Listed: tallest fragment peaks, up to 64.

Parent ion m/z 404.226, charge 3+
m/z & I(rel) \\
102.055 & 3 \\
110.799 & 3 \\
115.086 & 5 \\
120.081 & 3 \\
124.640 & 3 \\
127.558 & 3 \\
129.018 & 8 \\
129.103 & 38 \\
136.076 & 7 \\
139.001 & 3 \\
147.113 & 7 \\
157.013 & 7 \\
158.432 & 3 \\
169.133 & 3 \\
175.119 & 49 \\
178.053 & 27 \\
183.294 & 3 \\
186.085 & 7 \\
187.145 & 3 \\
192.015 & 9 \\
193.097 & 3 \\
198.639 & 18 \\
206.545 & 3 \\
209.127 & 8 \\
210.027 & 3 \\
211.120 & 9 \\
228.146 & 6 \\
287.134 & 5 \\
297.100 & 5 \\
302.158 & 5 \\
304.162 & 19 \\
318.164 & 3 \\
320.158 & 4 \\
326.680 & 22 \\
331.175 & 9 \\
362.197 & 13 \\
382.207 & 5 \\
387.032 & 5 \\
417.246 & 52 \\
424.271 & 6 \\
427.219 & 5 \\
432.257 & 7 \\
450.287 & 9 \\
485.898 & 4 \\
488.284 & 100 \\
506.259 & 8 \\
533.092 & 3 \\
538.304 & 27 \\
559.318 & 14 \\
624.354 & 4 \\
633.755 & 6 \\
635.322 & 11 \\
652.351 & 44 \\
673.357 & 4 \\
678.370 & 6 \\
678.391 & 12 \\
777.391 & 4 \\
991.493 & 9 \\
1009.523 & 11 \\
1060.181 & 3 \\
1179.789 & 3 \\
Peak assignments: immonium E (102.055) | y1 (175.119) | y3(2+) (209.127) | b2-NH3 (211.120) | b2 (228.146) | y2-NH3 (287.134) | y2 (304.162) | b6-NH3(2+) (318.164) | b6(2+) (326.680) | b7(2+) (362.197) | y3 (417.246) | b4 (424.271) | y4 (488.284) | b5 (538.304) | y5 (559.318) | a6 (624.354) | b6-NH3 (635.322) | b6 (652.351) | y6 (673.357) | b8-NH3 (777.391)
Interpretation: ARPVNNAALER 0.99
PTMs: none
Elemental formula: C50H87N19O16
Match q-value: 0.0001
Precursor neutral mass: 1209.656 Da
Order not fixed by the main ion series: A1-R2, P3-V4

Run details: The biological material was derived from Escherichia coli. Conditions of this sample: strain: chi1488 (minicell-producing); material: minicells (cell poles); extract: anti-GFP pull-down of MS2-GFP-bound RNA, on-bead tryptic digest. Protease used: trypsin. Measured on Q Exactive Plus. Multiply charged fragments may be listed at their singly charged m/z, since the data were charge-deconvoluted.